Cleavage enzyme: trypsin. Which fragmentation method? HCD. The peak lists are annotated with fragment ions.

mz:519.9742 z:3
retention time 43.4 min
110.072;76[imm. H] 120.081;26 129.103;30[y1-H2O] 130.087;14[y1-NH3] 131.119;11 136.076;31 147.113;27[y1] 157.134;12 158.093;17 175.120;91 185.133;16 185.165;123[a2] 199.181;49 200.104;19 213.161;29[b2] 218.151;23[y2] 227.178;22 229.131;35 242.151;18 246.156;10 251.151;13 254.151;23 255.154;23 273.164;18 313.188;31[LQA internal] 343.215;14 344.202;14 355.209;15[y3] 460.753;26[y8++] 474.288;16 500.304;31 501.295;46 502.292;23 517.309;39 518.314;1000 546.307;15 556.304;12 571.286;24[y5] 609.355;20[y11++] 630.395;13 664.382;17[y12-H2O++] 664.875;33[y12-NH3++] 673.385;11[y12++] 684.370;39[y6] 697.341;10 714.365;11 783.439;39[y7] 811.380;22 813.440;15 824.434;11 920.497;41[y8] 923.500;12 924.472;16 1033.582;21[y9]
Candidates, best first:
1. VLQAILHVISEHAK (prob. 0.99)
Chemical formula: C71H120N20O19
Share of listed intensity explained: 27%
Bond coverage: 10 of 13
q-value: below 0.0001
Residues whose order the peaks leave open: V1-L2, A4-I5, S10-E11